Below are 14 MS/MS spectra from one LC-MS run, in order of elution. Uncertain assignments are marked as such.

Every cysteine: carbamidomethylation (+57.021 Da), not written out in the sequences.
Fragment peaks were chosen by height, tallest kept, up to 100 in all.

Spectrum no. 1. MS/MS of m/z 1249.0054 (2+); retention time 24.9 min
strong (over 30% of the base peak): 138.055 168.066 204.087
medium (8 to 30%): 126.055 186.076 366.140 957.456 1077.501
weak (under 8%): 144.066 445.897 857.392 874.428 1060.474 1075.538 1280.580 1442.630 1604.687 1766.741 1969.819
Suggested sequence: unassigned
Observed mass: 2495.996 Da

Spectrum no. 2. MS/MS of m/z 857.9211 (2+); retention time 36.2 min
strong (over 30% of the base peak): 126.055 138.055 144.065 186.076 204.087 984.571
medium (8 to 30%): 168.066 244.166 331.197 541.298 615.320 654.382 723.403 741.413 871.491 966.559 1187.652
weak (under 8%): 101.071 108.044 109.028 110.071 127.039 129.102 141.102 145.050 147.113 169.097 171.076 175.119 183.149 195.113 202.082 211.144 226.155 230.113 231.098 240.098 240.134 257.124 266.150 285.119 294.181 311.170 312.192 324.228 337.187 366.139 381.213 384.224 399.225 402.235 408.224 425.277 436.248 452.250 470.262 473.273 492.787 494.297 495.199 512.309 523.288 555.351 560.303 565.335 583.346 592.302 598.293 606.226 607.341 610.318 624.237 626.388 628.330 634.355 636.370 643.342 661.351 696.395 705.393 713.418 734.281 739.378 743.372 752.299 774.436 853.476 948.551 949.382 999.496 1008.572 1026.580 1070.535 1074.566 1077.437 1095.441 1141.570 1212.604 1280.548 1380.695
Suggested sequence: IPLTSAASPK + O-linked sugar of composition HexNAc2Hex2 (+730.264 Da) (site open)
Confidence: 90%
Observed mass: 1713.828 Da
Identified fragments: y(1)-H2O+ (129.102); HexNAc fragment (138.055); HexNAc fragment (144.065); y(1)+ (147.113); HexNAc-2H2O (168.066); a(2)+ (183.149); HexNAc-H2O (186.076); HexNAc (204.087); b(2)+ (211.144); y(2)-H2O+ (226.155); int(SAA) (230.113); y(2)+ (244.166); int(PLT-H2O) (294.181); int(PLT) (312.192); b(3)+ (324.228); y(3)+ (331.197); HexHexNAc (366.139); y(4)-H2O+ (384.224); int(PLTS) (399.225); y(4)+ (402.235); b(4)+ (425.277); y(9)++ (436.248); int(PLTSA) (470.262); y(5)+ (473.273); Y0++ (492.787); b(5)-H2O+ (494.297); b(5)+ (512.309); int(PLTSAA) (541.298); a(6)+ (555.351); y(6)+ (560.303); b(6)-H2O+ (565.335); b(6)+ (583.346); a(7)+ (626.388); b(7)-H2O+ (636.370); y(7)-H2O+ (643.342); b(7)+ (654.382); y(7)+ (661.351); a(8)+ (713.418); b(8)-H2O+ (723.403); b(8)+ (741.413); y(8)+ (774.436); y(9)-H2O+ (853.476); y(9)+ (871.491); Y0+ (984.571); Y1+ (1187.652)

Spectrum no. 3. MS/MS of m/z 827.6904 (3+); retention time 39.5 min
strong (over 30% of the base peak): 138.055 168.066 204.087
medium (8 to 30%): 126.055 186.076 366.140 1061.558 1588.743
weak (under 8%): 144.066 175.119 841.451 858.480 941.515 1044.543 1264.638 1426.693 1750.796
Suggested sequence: unidentified
Observed mass: 2480.049 Da

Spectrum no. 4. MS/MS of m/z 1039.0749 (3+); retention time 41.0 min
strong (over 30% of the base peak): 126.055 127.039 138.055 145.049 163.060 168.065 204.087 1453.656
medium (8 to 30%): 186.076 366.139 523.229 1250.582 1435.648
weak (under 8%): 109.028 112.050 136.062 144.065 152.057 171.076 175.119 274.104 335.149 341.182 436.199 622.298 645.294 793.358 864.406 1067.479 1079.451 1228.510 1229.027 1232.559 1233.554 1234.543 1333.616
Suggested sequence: ESGIQN(HexNAc2Hex9)VSTCR
Confidence: 90%
Modified residues: an N-glycan of composition HexNAc2Hex9 on N6; Calculated mass: 3114.2063 Da; From protein: Scavenger receptor class B member 1 (Scarb1, Q61009); Observed mass: 3114.203 Da
Identified fragments: HexNAc fragment (138.055); HexNAc fragment (144.065); HexNAc-2H2O (168.065); y(1)+ (175.119); HexNAc-H2O (186.076); HexNAc (204.087); b(3)+ (274.104); y(2)+ (335.149); HexHexNAc (366.139); y(3)+ (436.199); y(4)+ (523.229); y(5)+ (622.298); y(7)+ (864.406); Y0+ (1250.582); Y1+ (1453.656)

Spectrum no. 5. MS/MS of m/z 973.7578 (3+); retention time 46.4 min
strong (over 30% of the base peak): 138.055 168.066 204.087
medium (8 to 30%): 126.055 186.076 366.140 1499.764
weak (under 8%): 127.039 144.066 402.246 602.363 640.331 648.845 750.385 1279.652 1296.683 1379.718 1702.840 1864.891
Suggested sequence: WTGHN(HexNAc4Hex5)VTVVQR
Confidence: 90%
Modified residues: an N-glycan of composition HexNAc4Hex5 on N5; Calculated mass: 2918.2551 Da; From protein: Prolow-density lipoprotein receptor-related protein 1 (Lrp1, Q91ZX7); Observed mass: 2918.252 Da
Identified fragments: HexNAc fragment (138.055); HexNAc fragment (144.066); HexNAc-2H2O (168.066); HexNAc-H2O (186.076); HexNAc (204.087); HexHexNAc (366.140); y(3)+ (402.246); y(5)+ (602.363); Y0++ (648.845); Y1++ (750.385); Y0+ (1296.683); Y1+ (1499.764); Y2+ (1702.840); Y3+ (1864.891)

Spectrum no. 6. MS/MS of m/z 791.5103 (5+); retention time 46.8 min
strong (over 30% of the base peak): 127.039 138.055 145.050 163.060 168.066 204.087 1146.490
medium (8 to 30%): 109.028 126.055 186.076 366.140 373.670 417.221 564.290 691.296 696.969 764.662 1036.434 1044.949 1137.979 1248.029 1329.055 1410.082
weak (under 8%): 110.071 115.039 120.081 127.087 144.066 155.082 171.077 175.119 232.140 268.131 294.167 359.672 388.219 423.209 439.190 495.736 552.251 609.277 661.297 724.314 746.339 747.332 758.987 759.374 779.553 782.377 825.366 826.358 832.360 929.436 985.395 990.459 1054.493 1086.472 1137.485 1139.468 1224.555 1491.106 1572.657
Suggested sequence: RHEEGHMLN(HexNAc2Hex9)CTCFGQGR
Confidence: 90%
Modified residues: an N-glycan of composition HexNAc2Hex9 on N9; Calculated mass: 3952.5178 Da; From protein: Fibronectin (Fn1, P11276); Observed mass: 3952.515 Da
Identified fragments: imm. H (110.071); imm. F (120.081); HexNAc fragment (138.055); HexNAc fragment (144.066); HexNAc-2H2O (168.066); y(1)+ (175.119); HexNAc-H2O (186.076); HexNAc (204.087); y(2)+ (232.140); b(2)+ (294.167); HexHexNAc (366.140); b(6)++ (373.670); y(4)+ (417.221); b(3)+ (423.209); b(7)++ (439.190); b(8)++ (495.736); b(4)+ (552.251); y(5)+ (564.290); b(5)+ (609.277); Y0+++ (696.969); y(6)+ (724.314); b(6)+ (746.339); Y1+++ (764.662); y(7)+ (825.366); Y2+++ (832.360); y(8)+ (985.395); b(8)+ (990.459); Y0++ (1044.949); Y1++ (1146.490); Y2++ (1248.029); Y3++ (1329.055); Y4++ (1410.082); Y5++ (1491.106)

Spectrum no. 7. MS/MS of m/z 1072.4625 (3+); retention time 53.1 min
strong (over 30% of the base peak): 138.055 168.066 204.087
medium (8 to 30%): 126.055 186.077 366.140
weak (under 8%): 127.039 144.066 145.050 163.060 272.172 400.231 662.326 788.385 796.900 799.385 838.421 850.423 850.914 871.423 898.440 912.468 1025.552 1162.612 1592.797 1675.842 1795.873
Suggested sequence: N(HexNAc4Hex5)STQHIIHFDQPR
Confidence: 90%
Modified residues: an N-glycan of composition HexNAc4Hex5 on N1; Calculated mass: 3214.3671 Da; From protein: Neprilysin (Mme, Q61391); Observed mass: 3214.366 Da
Identified fragments: HexNAc fragment (138.055); HexNAc fragment (144.066); HexNAc-2H2O (168.066); HexNAc-H2O (186.077); HexNAc (204.087); y(2)+ (272.172); HexHexNAc (366.140); y(3)+ (400.231); y(5)+ (662.326); Y0++ (796.900); y(6)+ (799.385); Y1++ (898.440); y(7)+ (912.468); y(8)+ (1025.552); y(9)+ (1162.612); Y0+ (1592.797); Y1+ (1795.873)

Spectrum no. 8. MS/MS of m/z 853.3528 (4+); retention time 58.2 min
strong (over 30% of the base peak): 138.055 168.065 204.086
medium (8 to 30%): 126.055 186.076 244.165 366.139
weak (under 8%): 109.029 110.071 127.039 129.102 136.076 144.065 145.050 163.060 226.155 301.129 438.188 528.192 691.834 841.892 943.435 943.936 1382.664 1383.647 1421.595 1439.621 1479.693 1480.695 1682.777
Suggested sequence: YHHYSSNFSIPK plus an N-glycan near 1931 Da; its composition is open
Confidence: 90%
Observed mass: 3409.382 Da
Identified fragments: imm. H (110.071); y(1)-H2O+ (129.102); imm. Y (136.076); HexNAc fragment (138.055); HexNAc fragment (144.065); HexNAc-2H2O (168.065); HexNAc-H2O (186.076); HexNAc (204.086); y(2)-H2O+ (226.155); y(2)+ (244.165); b(2)+ (301.129); HexHexNAc (366.139); b(3)+ (438.188); Hex2HexNAc (528.192); Y1++ (841.892); Y2++ (943.435); Y2++ isotope (943.936); Y0+ (1479.693); Y0+ isotope (1480.695); Y1+ (1682.777)

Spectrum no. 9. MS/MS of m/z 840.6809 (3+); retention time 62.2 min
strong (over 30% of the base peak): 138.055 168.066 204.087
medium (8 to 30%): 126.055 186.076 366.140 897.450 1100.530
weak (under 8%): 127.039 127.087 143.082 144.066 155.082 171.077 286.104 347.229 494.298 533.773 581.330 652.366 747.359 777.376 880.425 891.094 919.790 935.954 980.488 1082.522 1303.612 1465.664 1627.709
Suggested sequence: MN(HexNAc4Hex5)ASFSLK
Confidence: 90%
Modified residues: an N-glycan of composition HexNAc4Hex5 on N2; Calculated mass: 2519.0242 Da; From protein: Ectonucleotide pyrophosphatase/phosphodiesterase family member 1 (Enpp1, P06802); Observed mass: 2519.021 Da
Identified fragments: HexNAc fragment (138.055); HexNAc fragment (144.066); HexNAc-2H2O (168.066); HexNAc-H2O (186.076); HexNAc (204.087); y(3)+ (347.229); HexHexNAc (366.140); y(4)+ (494.298); y(5)+ (581.330); y(6)+ (652.366); Y0+ (897.450); Y1+ (1100.530); Y2+ (1303.612); Y3+ (1465.664); Y4+ (1627.709)

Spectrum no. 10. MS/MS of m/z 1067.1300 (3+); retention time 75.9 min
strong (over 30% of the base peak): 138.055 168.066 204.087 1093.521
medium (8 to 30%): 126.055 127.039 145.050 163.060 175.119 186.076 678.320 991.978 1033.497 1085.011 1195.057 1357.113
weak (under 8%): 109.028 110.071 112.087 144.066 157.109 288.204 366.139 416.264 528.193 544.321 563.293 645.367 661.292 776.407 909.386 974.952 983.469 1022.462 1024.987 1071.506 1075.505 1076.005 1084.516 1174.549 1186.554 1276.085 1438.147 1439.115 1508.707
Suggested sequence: RGTFTDCALAN(HexNAc2Hex5)MTQQIR
Confidence: 90%
Modified residues: an N-glycan of composition HexNAc2Hex5 on N11; Calculated mass: 3198.3691 Da; From protein: Collagen alpha-2(VI) chain (Col6a2, Q02788); Observed mass: 3198.368 Da
Identified fragments: imm. R-NH3 (112.087); HexNAc fragment (138.055); HexNAc fragment (144.066); y(1)-H2O+ (157.109); HexNAc-2H2O (168.066); y(1)+ (175.119); HexNAc-H2O (186.076); HexNAc (204.087); y(2)+ (288.204); HexHexNAc (366.139); y(3)+ (416.264); Hex2HexNAc (528.193); y(4)+ (544.321); b(5)+ (563.293); y(5)+ (645.367); b(6)-NH3+ (661.292); b(6)+ (678.320); y(6)+ (776.407); b(8)+ (909.386); Y0++ (991.978); b(9)+ (1022.462); b(10)-H2O+ (1075.505); b(10)+ (1093.521); Y2++ (1195.057); Y3++ (1276.085); Y4++ (1357.113); Y5++ (1438.147)

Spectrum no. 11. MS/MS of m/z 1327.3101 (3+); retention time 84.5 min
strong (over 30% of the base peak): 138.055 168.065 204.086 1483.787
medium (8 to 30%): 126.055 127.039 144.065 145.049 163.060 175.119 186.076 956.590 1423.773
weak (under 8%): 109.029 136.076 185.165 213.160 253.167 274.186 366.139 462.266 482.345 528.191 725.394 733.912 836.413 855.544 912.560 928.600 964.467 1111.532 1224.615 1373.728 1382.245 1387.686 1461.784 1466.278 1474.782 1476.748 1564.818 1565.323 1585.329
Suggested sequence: VILRPYLTPNNQGLYIFQGN(HexNAc2Hex5)STVR
Confidence: 90%
Modified residues: an N-glycan of composition HexNAc2Hex5 on N20; Calculated mass: 3978.9096 Da; From protein: Aminopeptidase N (Anpep, P97449); Observed mass: 3978.908 Da
Identified fragments: imm. Y (136.076); HexNAc fragment (138.055); HexNAc fragment (144.065); HexNAc-2H2O (168.065); y(1)+ (175.119); a(2)+ (185.165); HexNAc-H2O (186.076); HexNAc (204.086); b(2)+ (213.160); y(2)+ (274.186); HexHexNAc (366.139); y(4)+ (462.266); b(4)+ (482.345); Hex2HexNAc (528.191); b(13)-NH3++ (725.394); b(13)++ (733.912); b(7)+ (855.544); a(8)+ (928.600); b(8)+ (956.590); Y0++ (1382.245); Y1++ (1483.787); Y2++ (1585.329)

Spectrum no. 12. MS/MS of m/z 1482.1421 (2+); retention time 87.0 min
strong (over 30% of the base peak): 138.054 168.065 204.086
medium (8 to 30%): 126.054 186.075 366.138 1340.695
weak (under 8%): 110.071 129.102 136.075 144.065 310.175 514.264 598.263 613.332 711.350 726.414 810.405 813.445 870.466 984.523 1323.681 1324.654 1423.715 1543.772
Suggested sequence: GWLN(HexNAc4Hex5)GSLVGFYK
Confidence: 90%
Modified residues: an N-glycan of composition HexNAc4Hex5 on N4; Calculated mass: 2962.2741 Da; From protein: Glutamyl aminopeptidase (Enpep, P16406); Observed mass: 2962.270 Da
Identified fragments: y(1)-H2O+ (129.102); imm. Y (136.075); HexNAc fragment (138.054); HexNAc fragment (144.065); HexNAc-2H2O (168.065); HexNAc-H2O (186.075); HexNAc (204.086); y(2)+ (310.175); HexHexNAc (366.138); y(4)+ (514.264); b(6)-NH3+ (598.263); y(5)+ (613.332); b(7)-NH3+ (711.350); y(6)+ (726.414); b(8)-NH3+ (810.405); y(7)+ (813.445); y(8)+ (870.466); y(9)+ (984.523); Y0+ (1340.695); Y1+ (1543.772)

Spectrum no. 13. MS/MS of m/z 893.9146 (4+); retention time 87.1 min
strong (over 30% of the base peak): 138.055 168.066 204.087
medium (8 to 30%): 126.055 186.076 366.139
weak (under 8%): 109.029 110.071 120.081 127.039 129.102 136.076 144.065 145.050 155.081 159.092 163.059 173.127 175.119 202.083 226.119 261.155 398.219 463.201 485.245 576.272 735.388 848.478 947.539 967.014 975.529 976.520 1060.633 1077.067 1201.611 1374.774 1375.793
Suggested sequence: NSFN(HexNAc4Hex5)ISNLLVLHLSHNK
Confidence: 90%
Modified residues: an N-glycan of composition HexNAc4Hex5 on N4; Calculated mass: 3571.6299 Da; From protein: Prolargin (Prelp, Q9JK53); Observed mass: 3571.629 Da
Identified fragments: imm. H (110.071); imm. F (120.081); y(1)-H2O+ (129.102); HexNAc fragment (138.055); HexNAc fragment (144.065); HexNAc-2H2O (168.066); HexNAc-H2O (186.076); b(2)+ (202.083); HexNAc (204.087); y(2)+ (261.155); HexHexNAc (366.139); y(3)+ (398.219); b(4)+ (463.201); y(4)+ (485.245); b(5)+ (576.272); y(6)+ (735.388); y(7)+ (848.478); y(8)+ (947.539); Y0++ (975.529); y(9)+ (1060.633); Y1++ (1077.067); y(12)+ (1374.774)

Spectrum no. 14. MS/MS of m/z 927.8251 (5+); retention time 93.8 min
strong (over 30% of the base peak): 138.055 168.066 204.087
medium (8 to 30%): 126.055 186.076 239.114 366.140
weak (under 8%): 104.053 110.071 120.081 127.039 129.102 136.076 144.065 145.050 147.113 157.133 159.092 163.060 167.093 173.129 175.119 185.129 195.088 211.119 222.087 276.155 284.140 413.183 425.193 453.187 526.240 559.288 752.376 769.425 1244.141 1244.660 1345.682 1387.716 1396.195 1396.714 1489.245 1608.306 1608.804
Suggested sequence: unassigned
Observed mass: 4634.089 Da

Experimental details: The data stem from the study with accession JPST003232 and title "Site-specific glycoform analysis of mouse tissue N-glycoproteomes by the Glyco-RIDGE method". The sample was taken from Mus musculus. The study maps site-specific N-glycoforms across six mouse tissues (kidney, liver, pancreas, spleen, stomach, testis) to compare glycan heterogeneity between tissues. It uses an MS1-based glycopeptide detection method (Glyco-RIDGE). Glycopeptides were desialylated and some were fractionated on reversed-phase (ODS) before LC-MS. The sample: material: liver. The digesting enzyme was trypsin. Spectrometer: LTQ Orbitrap Velos.